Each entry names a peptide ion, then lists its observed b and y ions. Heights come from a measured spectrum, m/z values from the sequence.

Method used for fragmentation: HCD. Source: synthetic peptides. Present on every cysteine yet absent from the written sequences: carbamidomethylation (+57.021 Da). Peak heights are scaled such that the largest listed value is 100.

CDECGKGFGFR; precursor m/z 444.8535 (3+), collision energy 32
1) m/z = 175.119; I = 21; annotation = y1
2) m/z = 190.108; I = 1; annotation = y3++
3) m/z = 263.642; I = 1; annotation = y4++
4) m/z = 276.065; I = 12; annotation = b2
5) m/z = 322.187; I = 7; annotation = y2
6) m/z = 356.200; I = 7; annotation = y6++
7) m/z = 379.209; I = 45; annotation = y3
8) m/z = 384.711; I = 14; annotation = y7++
9) m/z = 405.107; I = 9; annotation = b3
10) m/z = 464.727; I = 37; annotation = y8++
11) m/z = 526.277; I = 20; annotation = y4
12) m/z = 529.248; I = 10; annotation = y9++
13) m/z = 583.299; I = 100; annotation = y5
14) m/z = 586.761; I = 22; annotation = y10++
15) m/z = 622.160; I = 1; annotation = b5
16) m/z = 711.394; I = 9; annotation = y6
17) m/z = 768.415; I = 24; annotation = y7
18) m/z = 928.446; I = 7; annotation = y8

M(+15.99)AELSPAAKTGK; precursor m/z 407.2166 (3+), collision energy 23
1) m/z = 147.113; I = 3; annotation = y1
2) m/z = 204.134; I = 2; annotation = y2
3) m/z = 217.142; I = 2; annotation = y4++
4) m/z = 219.080; I = 38; annotation = b2
5) m/z = 252.661; I = 3; annotation = y5++
6) m/z = 305.182; I = 8; annotation = y3
7) m/z = 336.706; I = 100; annotation = y7++
8) m/z = 348.122; I = 21; annotation = b3
9) m/z = 380.222; I = 63; annotation = y8++
10) m/z = 433.277; I = 8; annotation = y4
11) m/z = 436.764; I = 46; annotation = y9++
12) m/z = 461.206; I = 8; annotation = b4
13) m/z = 501.285; I = 78; annotation = y10++
14) m/z = 504.314; I = 27; annotation = y5
15) m/z = 536.803; I = 53; annotation = y11++
16) m/z = 548.238; I = 11; annotation = b5
17) m/z = 575.351; I = 16; annotation = y6
18) m/z = 672.404; I = 30; annotation = y7
19) m/z = 716.328; I = 3; annotation = b7
20) m/z = 759.436; I = 9; annotation = y8
21) m/z = 872.520; I = 2; annotation = y9

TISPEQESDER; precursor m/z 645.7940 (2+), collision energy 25
1) m/z = 175.119; I = 1; annotation = y1
2) m/z = 215.139; I = 37; annotation = b2
3) m/z = 302.171; I = 24; annotation = b3
4) m/z = 304.162; I = 11; annotation = y2
5) m/z = 419.188; I = 1; annotation = y3
6) m/z = 446.686; I = 1; annotation = y7++
7) m/z = 495.212; I = 63; annotation = y8++
8) m/z = 506.221; I = 4; annotation = y4
9) m/z = 528.266; I = 1; annotation = b5
10) m/z = 538.728; I = 100; annotation = y9++
11) m/z = 595.270; I = 1; annotation = y10++
12) m/z = 635.263; I = 6; annotation = y5
13) m/z = 656.325; I = 1; annotation = b6
14) m/z = 763.322; I = 5; annotation = y6
15) m/z = 892.364; I = 4; annotation = y7
16) m/z = 987.427; I = 1; annotation = b9
17) m/z = 989.417; I = 36; annotation = y8
18) m/z = 1076.449; I = 52; annotation = y9

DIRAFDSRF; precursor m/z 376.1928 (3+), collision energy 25
1) m/z = 166.086; I = 21; annotation = y1
2) m/z = 193.113; I = 4; annotation = b3++
3) m/z = 229.118; I = 5; annotation = b2
4) m/z = 322.187; I = 5; annotation = y2
5) m/z = 385.219; I = 17; annotation = b3
6) m/z = 409.219; I = 65; annotation = y3
7) m/z = 449.730; I = 100; annotation = y7++
8) m/z = 456.257; I = 28; annotation = b4
9) m/z = 506.272; I = 11; annotation = y8++
10) m/z = 524.246; I = 77; annotation = y4
11) m/z = 603.325; I = 11; annotation = b5
12) m/z = 671.315; I = 7; annotation = y5
13) m/z = 718.352; I = 6; annotation = b6
14) m/z = 742.352; I = 4; annotation = y6

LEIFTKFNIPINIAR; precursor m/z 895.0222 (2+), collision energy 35
1) m/z = 175.119; I = 16; annotation = y1
2) m/z = 243.134; I = 93; annotation = b2
3) m/z = 246.156; I = 6; annotation = y2
4) m/z = 356.218; I = 32; annotation = b3
5) m/z = 473.283; I = 4; annotation = y4
6) m/z = 503.286; I = 7; annotation = b4
7) m/z = 593.359; I = 11; annotation = y10++
8) m/z = 604.334; I = 8; annotation = b5
9) m/z = 643.883; I = 6; annotation = y11++
10) m/z = 683.420; I = 99; annotation = y6
11) m/z = 717.417; I = 7; annotation = y12++
12) m/z = 732.429; I = 1; annotation = b6
13) m/z = 773.959; I = 9; annotation = y13++
14) m/z = 796.504; I = 23; annotation = y7
15) m/z = 838.480; I = 2; annotation = y14++
16) m/z = 879.497; I = 7; annotation = b7
17) m/z = 910.547; I = 54; annotation = y8
18) m/z = 993.540; I = 5; annotation = b8
19) m/z = 1057.615; I = 100; annotation = y9
20) m/z = 1106.625; I = 4; annotation = b9
21) m/z = 1185.710; I = 40; annotation = y10
22) m/z = 1286.758; I = 43; annotation = y11
23) m/z = 1433.826; I = 21; annotation = y12
24) m/z = 1546.910; I = 4; annotation = y13

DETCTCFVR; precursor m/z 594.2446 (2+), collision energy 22
1) m/z = 175.119; I = 22; annotation = y1
2) m/z = 245.077; I = 64; annotation = b2
3) m/z = 274.187; I = 11; annotation = y2
4) m/z = 341.671; I = 1; annotation = y5++
5) m/z = 346.124; I = 25; annotation = b3
6) m/z = 421.256; I = 15; annotation = y3
7) m/z = 421.686; I = 10; annotation = y6++
8) m/z = 472.210; I = 100; annotation = y7++
9) m/z = 506.155; I = 4; annotation = b4
10) m/z = 536.731; I = 2; annotation = y8++
11) m/z = 581.286; I = 30; annotation = y4
12) m/z = 607.203; I = 3; annotation = b5
13) m/z = 682.334; I = 51; annotation = y5
14) m/z = 767.233; I = 2; annotation = b6
15) m/z = 842.365; I = 49; annotation = y6
16) m/z = 914.302; I = 2; annotation = b7
17) m/z = 943.412; I = 57; annotation = y7
18) m/z = 1013.370; I = 3; annotation = b8

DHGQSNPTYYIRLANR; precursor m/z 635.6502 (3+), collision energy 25
1) m/z = 175.119; I = 4; annotation = y1
2) m/z = 253.093; I = 54; annotation = b2
3) m/z = 310.115; I = 7; annotation = b3
4) m/z = 438.173; I = 6; annotation = b4
5) m/z = 525.205; I = 2; annotation = b5
6) m/z = 534.801; I = 1; annotation = y8++
7) m/z = 633.851; I = 10; annotation = y10++
8) m/z = 639.248; I = 3; annotation = b6
9) m/z = 690.873; I = 11; annotation = y11++
10) m/z = 734.389; I = 21; annotation = y12++
11) m/z = 798.418; I = 14; annotation = y13++
12) m/z = 826.929; I = 100; annotation = y14++

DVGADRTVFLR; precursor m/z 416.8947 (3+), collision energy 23
1) m/z = 175.119; I = 1; annotation = y1
2) m/z = 215.103; I = 7; annotation = b2
3) m/z = 218.139; I = 1; annotation = y3++
4) m/z = 272.124; I = 1; annotation = b3
5) m/z = 396.248; I = 1; annotation = y6++
6) m/z = 435.271; I = 1; annotation = y3
7) m/z = 453.761; I = 1; annotation = y7++
8) m/z = 489.280; I = 3; annotation = y8++
9) m/z = 517.791; I = 100; annotation = y9++
10) m/z = 534.340; I = 1; annotation = y4
11) m/z = 567.325; I = 1; annotation = y10++
12) m/z = 635.388; I = 1; annotation = y5
13) m/z = 715.337; I = 1; annotation = b7

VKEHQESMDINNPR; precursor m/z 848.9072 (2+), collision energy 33
1) m/z = 175.119; I = 6; annotation = y1
2) m/z = 228.171; I = 9; annotation = b2
3) m/z = 272.172; I = 23; annotation = y2
4) m/z = 357.213; I = 9; annotation = b3
5) m/z = 386.215; I = 6; annotation = y3
6) m/z = 494.272; I = 26; annotation = b4
7) m/z = 500.258; I = 16; annotation = y4
8) m/z = 613.342; I = 45; annotation = y5
9) m/z = 622.331; I = 16; annotation = b5
10) m/z = 670.804; I = 100; annotation = y11++
11) m/z = 728.369; I = 14; annotation = y6
12) m/z = 735.326; I = 28; annotation = y12++
13) m/z = 751.373; I = 10; annotation = b6
14) m/z = 799.373; I = 37; annotation = y13++
15) m/z = 838.405; I = 5; annotation = b7
16) m/z = 859.409; I = 13; annotation = y7
17) m/z = 946.441; I = 52; annotation = y8
18) m/z = 1075.484; I = 76; annotation = y9
19) m/z = 1084.473; I = 18; annotation = b9
20) m/z = 1197.557; I = 5; annotation = b10
21) m/z = 1203.542; I = 73; annotation = y10
22) m/z = 1340.601; I = 19; annotation = y11
23) m/z = 1425.643; I = 12; annotation = b12
24) m/z = 1469.644; I = 13; annotation = y12

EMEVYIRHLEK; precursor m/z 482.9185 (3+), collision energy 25
1) m/z = 147.113; I = 7; annotation = y1
2) m/z = 261.090; I = 3; annotation = b2
3) m/z = 276.155; I = 5; annotation = y2
4) m/z = 341.703; I = 5; annotation = y5++
5) m/z = 389.239; I = 3; annotation = y3
6) m/z = 398.245; I = 12; annotation = y6++
7) m/z = 479.777; I = 97; annotation = y7++
8) m/z = 526.298; I = 2; annotation = y4
9) m/z = 529.311; I = 54; annotation = y8++
10) m/z = 586.300; I = 1; annotation = b9++
11) m/z = 593.833; I = 100; annotation = y9++
12) m/z = 650.821; I = 4; annotation = b10++
13) m/z = 659.353; I = 10; annotation = y10++
14) m/z = 682.399; I = 1; annotation = y5
15) m/z = 795.484; I = 1; annotation = y6
16) m/z = 958.547; I = 2; annotation = y7

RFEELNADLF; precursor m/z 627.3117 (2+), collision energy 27
1) m/z = 166.086; I = 19; annotation = y1
2) m/z = 279.170; I = 10; annotation = y2
3) m/z = 304.177; I = 1; annotation = b2
4) m/z = 338.177; I = 2; annotation = b5++
5) m/z = 394.197; I = 1; annotation = y3
6) m/z = 395.198; I = 5; annotation = b6++
7) m/z = 430.717; I = 7; annotation = b7++
8) m/z = 433.219; I = 3; annotation = b3
9) m/z = 465.234; I = 1; annotation = y4
10) m/z = 488.230; I = 4; annotation = b8++
11) m/z = 544.772; I = 1; annotation = b9++
12) m/z = 562.262; I = 11; annotation = b4
13) m/z = 675.346; I = 15; annotation = b5
14) m/z = 692.361; I = 1; annotation = y6
15) m/z = 789.389; I = 16; annotation = b6
16) m/z = 860.426; I = 9; annotation = b7
17) m/z = 975.453; I = 100; annotation = b8
18) m/z = 1088.537; I = 24; annotation = b9

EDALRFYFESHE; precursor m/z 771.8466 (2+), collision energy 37
1) m/z = 148.060; I = 6; annotation = y1
2) m/z = 245.077; I = 18; annotation = b2
3) m/z = 285.119; I = 100; annotation = y2
4) m/z = 316.114; I = 16; annotation = b3
5) m/z = 372.151; I = 35; annotation = y3
6) m/z = 429.198; I = 3; annotation = b4
7) m/z = 501.194; I = 6; annotation = y4
8) m/z = 585.299; I = 26; annotation = b5
9) m/z = 648.262; I = 5; annotation = y5
10) m/z = 649.812; I = 6; annotation = y10++
11) m/z = 698.320; I = 5; annotation = b11++
12) m/z = 707.325; I = 7; annotation = y11++
13) m/z = 732.367; I = 12; annotation = b6
14) m/z = 811.326; I = 3; annotation = y6
15) m/z = 895.431; I = 21; annotation = b7
16) m/z = 958.394; I = 2; annotation = y7
17) m/z = 1042.499; I = 25; annotation = b8
18) m/z = 1171.542; I = 51; annotation = b9
19) m/z = 1258.574; I = 34; annotation = b10

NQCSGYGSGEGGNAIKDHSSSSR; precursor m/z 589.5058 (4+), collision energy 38
1) m/z = 175.119; I = 93; annotation = y1
2) m/z = 243.109; I = 57; annotation = b2
3) m/z = 262.151; I = 9; annotation = y2
4) m/z = 349.183; I = 11; annotation = y3
5) m/z = 403.139; I = 17; annotation = b3
6) m/z = 436.215; I = 18; annotation = y4
7) m/z = 452.218; I = 26; annotation = y8++
8) m/z = 508.760; I = 13; annotation = y9++
9) m/z = 523.247; I = 52; annotation = y5
10) m/z = 530.249; I = 13; annotation = y16+++
11) m/z = 544.278; I = 22; annotation = y10++
12) m/z = 547.193; I = 15; annotation = b5
13) m/z = 601.300; I = 12; annotation = y11++
14) m/z = 629.810; I = 19; annotation = y12++
15) m/z = 658.321; I = 100; annotation = y13++
16) m/z = 660.306; I = 62; annotation = y6
17) m/z = 722.842; I = 15; annotation = y14++
18) m/z = 751.353; I = 41; annotation = y15++
19) m/z = 775.333; I = 51; annotation = y7
20) m/z = 794.869; I = 24; annotation = y16++
21) m/z = 823.380; I = 37; annotation = y17++
22) m/z = 903.428; I = 55; annotation = y8
23) m/z = 1016.512; I = 16; annotation = y9

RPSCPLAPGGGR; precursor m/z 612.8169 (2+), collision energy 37
1) m/z = 175.119; I = 60; annotation = y1
2) m/z = 232.140; I = 12; annotation = y2
3) m/z = 254.161; I = 4; annotation = b2
4) m/z = 289.162; I = 30; annotation = y3
5) m/z = 391.703; I = 3; annotation = b7++
6) m/z = 442.724; I = 5; annotation = y9++
7) m/z = 443.236; I = 46; annotation = y5
8) m/z = 486.240; I = 5; annotation = y10++
9) m/z = 497.250; I = 9; annotation = b10++
10) m/z = 501.224; I = 23; annotation = b4
11) m/z = 514.273; I = 18; annotation = y6
12) m/z = 534.766; I = 10; annotation = y11++
13) m/z = 627.357; I = 3; annotation = y7
14) m/z = 711.361; I = 22; annotation = b6
15) m/z = 724.410; I = 65; annotation = y8
16) m/z = 782.398; I = 82; annotation = b7
17) m/z = 884.441; I = 20; annotation = y9
18) m/z = 936.472; I = 6; annotation = b9
19) m/z = 971.473; I = 31; annotation = y10
20) m/z = 993.493; I = 5; annotation = b10
21) m/z = 1050.515; I = 19; annotation = b11
22) m/z = 1068.526; I = 100; annotation = y11